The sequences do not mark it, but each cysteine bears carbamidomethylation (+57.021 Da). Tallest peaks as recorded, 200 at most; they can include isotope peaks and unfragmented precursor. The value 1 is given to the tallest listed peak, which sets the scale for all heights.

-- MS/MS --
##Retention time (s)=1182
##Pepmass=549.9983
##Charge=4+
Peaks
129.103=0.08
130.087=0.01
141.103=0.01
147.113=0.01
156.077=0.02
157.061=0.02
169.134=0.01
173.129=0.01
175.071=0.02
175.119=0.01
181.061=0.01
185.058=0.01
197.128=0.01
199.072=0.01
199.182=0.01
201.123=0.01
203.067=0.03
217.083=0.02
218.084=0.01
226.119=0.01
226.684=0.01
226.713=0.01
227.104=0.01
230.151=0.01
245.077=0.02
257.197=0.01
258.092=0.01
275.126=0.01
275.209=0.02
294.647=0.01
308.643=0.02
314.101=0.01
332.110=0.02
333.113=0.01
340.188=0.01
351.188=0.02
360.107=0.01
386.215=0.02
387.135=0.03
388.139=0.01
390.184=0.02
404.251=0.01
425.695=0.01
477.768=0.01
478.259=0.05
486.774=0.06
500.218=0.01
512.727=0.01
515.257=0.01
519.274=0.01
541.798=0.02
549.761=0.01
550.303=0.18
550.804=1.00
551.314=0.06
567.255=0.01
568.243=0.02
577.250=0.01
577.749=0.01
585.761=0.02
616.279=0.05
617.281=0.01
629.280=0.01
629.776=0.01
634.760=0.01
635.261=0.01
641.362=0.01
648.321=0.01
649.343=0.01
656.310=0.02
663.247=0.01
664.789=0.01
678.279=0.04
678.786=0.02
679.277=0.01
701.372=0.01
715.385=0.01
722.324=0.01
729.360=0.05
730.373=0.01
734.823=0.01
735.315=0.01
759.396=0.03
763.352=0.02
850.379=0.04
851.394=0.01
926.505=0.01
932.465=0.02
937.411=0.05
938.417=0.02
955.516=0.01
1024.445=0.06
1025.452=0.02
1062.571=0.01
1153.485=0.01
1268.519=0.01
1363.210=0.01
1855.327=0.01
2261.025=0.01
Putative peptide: TKCPEILSDESSSDEDEKK (confidence 99%)
Modified residues: only the fixed ones
Chemical formula: C88H145N23O40S
Monoisotopic mass: 2195.9740 Da
From protein: Protein DEK (DEK, P35659)
Protein's organism: Homo sapiens
Neutral mass: 2195.964 Da
Marked peaks: 129.103 is y1-H2O, 1024.445 is y9, 729.360 is b6, 937.411 is y8, 616.279 is b5, 850.379 is y7, 678.279 is y12++, 387.135 is internal-CPE, 275.209 is y2, 568.243 is y10-H2O++, 332.110 is internal-SDE, 763.352 is y6, 938.417 is y8 M+1, 678.786 is y12++ M+1, 308.643 is b5++, 390.184 is b3, 1025.452 is y9 M+1, 617.281 is b5 M+1, 648.321 is y5, 512.727 is y9++, 500.218 is internal-CPEI, 314.101 is internal-SDE-H2O, 519.274 is y4, 577.250 is y10++, 635.261 is y11++ M+1, 147.113 is y1, 1153.485 is y10, 634.760 is y11++, 404.251 is y3, 130.087 is y1-NH3, 701.372 is a6, 230.151 is b2, 333.113 is internal-SDE M+1, 388.139 is internal-CPE M+1, 360.107 is internal-DED, 577.749 is y10++ M+1, 734.823 is y13++, 340.188 is internal-PEI, 1268.519 is y11, 425.695 is y7++, 257.197 is y2-H2O

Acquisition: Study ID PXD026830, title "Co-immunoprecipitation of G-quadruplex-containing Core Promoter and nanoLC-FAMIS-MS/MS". The sample was obtained from Homo sapiens. The peptides come from proteins digested with trypsin. Mass spectrometer: Orbitrap Exploris 480. Fragmentation method: HCD.